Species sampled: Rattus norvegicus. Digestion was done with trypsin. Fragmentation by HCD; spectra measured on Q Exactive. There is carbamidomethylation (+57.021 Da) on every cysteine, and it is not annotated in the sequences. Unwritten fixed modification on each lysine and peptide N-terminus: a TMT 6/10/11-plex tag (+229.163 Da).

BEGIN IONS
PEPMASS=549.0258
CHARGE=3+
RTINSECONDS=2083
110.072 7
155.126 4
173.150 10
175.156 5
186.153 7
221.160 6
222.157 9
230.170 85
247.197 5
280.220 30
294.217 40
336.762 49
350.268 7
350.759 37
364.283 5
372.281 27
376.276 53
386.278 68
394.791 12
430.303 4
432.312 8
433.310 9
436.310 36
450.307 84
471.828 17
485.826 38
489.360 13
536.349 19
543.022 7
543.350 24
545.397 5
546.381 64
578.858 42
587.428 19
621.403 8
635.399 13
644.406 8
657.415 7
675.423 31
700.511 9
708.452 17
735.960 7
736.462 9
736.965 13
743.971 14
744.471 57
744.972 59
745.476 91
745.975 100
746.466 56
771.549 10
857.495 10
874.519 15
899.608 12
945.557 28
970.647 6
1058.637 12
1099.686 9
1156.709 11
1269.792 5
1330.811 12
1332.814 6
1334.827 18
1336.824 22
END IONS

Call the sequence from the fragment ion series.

Precursor m/z = 549.0258, charge = 3+, neutral mass = 1644.056 Da.

The y-ion series, read from the C-terminus, with a start of 19.018 (water plus a proton):
y1 376.276: +357.258 = K(+229.16)
y2 489.360: +113.084 = L/I
y3 546.381: +57.021 = G
y4 675.423: +129.042 = E
y5 746.466: +71.043 = A
y6 874.519: +128.053 = Q
y7 945.557: +71.038 = A
y8 1058.637: +113.080 = L/I
What remains between the final y ion and the whole peptide (MH+)? 586.43 = K(+229.16) with the terminal +229.16

Reading the b ions from the N-terminus, with a proton (1.007) as the start:
b1 587.428: +586.421 = K(+229.16) with the terminal +229.16
b2 700.511: +113.083 = L/I
b3 771.549: +71.038 = A
b4 899.608: +128.059 = Q
b5 970.647: +71.039 = A
b6 1099.686: +129.039 = E
b7 1156.709: +57.023 = G
b8 1269.792: +113.083 = L/I
Interval from the last b ion to the full peptide (MH+ less H2O): 357.26 = K(+229.16)

KIAQAEGLK is the matched peptide, and its calculated mass is 1644.054 Da. Telling L from I takes more than these masses.

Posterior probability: 0.99
Fragment ions:
230.170: cleaved tag
294.217: b1++
350.759: b2++
376.276: y1
386.278: b3++
450.307: b4++
485.826: b5++
489.360: y2
543.022: precursor-H2O+++
543.350: precursor-NH3+++
546.381: y3
578.858: b7++
587.428: b1
635.399: b8++
657.415: y4-H2O
675.423: y4
700.511: b2
746.466: y5
771.549: b3
857.495: y6-NH3
874.519: y6
899.608: b4
945.557: y7
970.647: b5
1058.637: y8
1099.686: b6
1156.709: b7
1269.792: b8